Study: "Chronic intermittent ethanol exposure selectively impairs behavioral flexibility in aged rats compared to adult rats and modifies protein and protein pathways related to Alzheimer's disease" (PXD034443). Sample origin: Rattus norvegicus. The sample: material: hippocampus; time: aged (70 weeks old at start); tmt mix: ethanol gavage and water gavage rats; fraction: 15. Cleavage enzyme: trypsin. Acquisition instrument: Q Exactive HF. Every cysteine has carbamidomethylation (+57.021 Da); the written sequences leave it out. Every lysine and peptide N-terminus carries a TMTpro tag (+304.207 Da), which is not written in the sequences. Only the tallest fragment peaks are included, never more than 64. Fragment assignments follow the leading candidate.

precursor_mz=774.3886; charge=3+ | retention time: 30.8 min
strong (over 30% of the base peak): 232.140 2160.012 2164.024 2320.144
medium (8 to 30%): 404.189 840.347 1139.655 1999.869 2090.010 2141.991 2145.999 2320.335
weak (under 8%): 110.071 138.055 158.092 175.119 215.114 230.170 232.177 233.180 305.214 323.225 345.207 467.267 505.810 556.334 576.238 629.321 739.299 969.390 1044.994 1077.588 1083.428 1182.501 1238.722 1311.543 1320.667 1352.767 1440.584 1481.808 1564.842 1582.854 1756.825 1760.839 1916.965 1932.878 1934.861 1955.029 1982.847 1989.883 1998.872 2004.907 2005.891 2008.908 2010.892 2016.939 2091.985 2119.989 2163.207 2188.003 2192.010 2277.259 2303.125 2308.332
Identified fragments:
- y1 +R, 175.119
- y2 +G, 232.140
- y4 +GD, 404.189
- y6 +GD, 576.238
- y7 +Y, 739.299
- y8 +T, 840.347
- y9 +E, 969.390
- y10 +N, 1083.428
- y11 +V, 1182.501
- y12 +E, 1311.543
- y13 +E, 1440.584
- b4 2+, 505.810
- b5 +E, 1139.655
- b6 +V, 1238.722
- b7 +N, 1352.767
- b8 +E, 1481.808
- b9 +T, 1582.854
- b14, 2090.010
- y1-NH3, 158.092
- y2-NH3, 215.114
- b9-H2O, 1564.842
- whole tag, 305.214
Rank 1: GSKEEVNETYGDGDGR
Confidence: 99%
Modifications: only the fixed ones; Elemental formula: C84[13C]14H155N23[15N]4O37; Calculated mass: 2320.1428 Da; Precursor error: +0.5 ppm; Explained intensity: 28%; Bonds covered: 11 of 15; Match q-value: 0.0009